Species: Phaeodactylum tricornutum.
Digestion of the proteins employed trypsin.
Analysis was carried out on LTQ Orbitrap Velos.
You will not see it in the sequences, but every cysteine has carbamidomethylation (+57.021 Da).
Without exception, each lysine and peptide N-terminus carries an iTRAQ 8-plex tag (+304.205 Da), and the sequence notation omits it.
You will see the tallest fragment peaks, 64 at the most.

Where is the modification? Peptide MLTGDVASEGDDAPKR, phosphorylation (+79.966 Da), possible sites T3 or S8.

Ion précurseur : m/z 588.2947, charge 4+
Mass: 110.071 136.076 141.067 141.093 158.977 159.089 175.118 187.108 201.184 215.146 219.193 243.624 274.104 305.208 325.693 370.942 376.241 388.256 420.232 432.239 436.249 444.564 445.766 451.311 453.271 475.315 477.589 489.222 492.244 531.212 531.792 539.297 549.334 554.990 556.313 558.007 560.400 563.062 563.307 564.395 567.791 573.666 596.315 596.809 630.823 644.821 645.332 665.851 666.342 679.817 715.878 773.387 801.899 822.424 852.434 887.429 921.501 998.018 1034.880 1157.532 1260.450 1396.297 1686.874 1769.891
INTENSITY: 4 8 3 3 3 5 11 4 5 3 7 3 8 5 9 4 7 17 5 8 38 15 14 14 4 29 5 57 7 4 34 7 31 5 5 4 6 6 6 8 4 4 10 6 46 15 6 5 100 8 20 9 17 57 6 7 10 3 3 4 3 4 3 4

Modification at S8 explains y9++ at 679.817, b5 at 822.424 and b6 at 921.501; modification at T3 does not. S8 carries the modification: MLTGDVAS[Phospho]EGDDAPKR.

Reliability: 99%
Peak identities:
y1: 175.12
internal TGD: 274.10
y4++: 388.26
b1: 436.25
y5++: 445.77
y7++: 531.79
b2: 549.33
y8++: 596.32
y9-H3PO4++: 630.82
y10-H3PO4++: 666.34
y9++: 679.82
y11-H3PO4++: 715.88
y12-H3PO4++: 773.39
y13-H3PO4++: 801.90
b5: 822.42
y14-H3PO4++: 852.43
b6: 921.50